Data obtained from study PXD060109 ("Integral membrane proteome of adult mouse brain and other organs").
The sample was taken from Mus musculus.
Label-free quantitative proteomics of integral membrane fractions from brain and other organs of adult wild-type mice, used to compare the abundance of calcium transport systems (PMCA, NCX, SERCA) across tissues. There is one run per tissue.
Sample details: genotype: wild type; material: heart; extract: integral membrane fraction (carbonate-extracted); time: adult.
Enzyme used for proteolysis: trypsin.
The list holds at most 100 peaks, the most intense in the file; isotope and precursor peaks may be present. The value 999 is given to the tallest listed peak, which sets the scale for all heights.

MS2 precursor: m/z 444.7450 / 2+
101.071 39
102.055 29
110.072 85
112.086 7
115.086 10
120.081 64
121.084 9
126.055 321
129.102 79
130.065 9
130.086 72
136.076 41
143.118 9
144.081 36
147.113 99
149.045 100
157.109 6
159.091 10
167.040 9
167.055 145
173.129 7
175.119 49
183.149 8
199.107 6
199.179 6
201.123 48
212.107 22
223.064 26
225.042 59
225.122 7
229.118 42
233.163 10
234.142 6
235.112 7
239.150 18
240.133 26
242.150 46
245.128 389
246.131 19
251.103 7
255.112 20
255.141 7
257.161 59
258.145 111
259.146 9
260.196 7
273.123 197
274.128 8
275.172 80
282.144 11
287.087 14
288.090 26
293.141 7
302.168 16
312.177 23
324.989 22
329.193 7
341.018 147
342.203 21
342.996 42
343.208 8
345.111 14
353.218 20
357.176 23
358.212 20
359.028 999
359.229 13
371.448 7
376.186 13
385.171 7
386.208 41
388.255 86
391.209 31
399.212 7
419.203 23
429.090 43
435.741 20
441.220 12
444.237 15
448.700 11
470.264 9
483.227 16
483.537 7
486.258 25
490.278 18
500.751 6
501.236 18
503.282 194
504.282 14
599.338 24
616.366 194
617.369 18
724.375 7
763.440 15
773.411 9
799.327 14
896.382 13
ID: [Formyl]-PFLDIQK
Confidence: fair, 80%
Neutral mass: 887.475 Da
Labelled peaks:
Q immonium: 101.07
F immonium: 120.08
F immonium isotope: 121.08
b1: 126.06
y1-H2O: 129.10
y1-NH3: 130.09
y1: 147.11
internal-LD-CO: 201.12
internal-LD: 229.12
internal-IQ: 242.15
a2: 245.13
a2 isotope: 246.13
b2-H2O: 255.11
y2-H2O: 257.16
y2-NH3: 258.15
y2-NH3 isotope: 259.15
b2: 273.12
b2 isotope: 274.13
y2: 275.17
internal-LDI: 342.20
internal-LDI isotope: 343.21
internal-DIQ: 357.18
a3: 358.21
internal-FLD: 376.19
b3: 386.21
y3: 388.26
p-H2O++: 435.74
internal-LDIQ: 470.26
b4-H2O: 483.23
y4-NH3: 486.26
b4: 501.24
y4: 503.28
y4 isotope: 504.28
y5-NH3: 599.34
y5: 616.37
y5 isotope: 617.37
y6: 763.44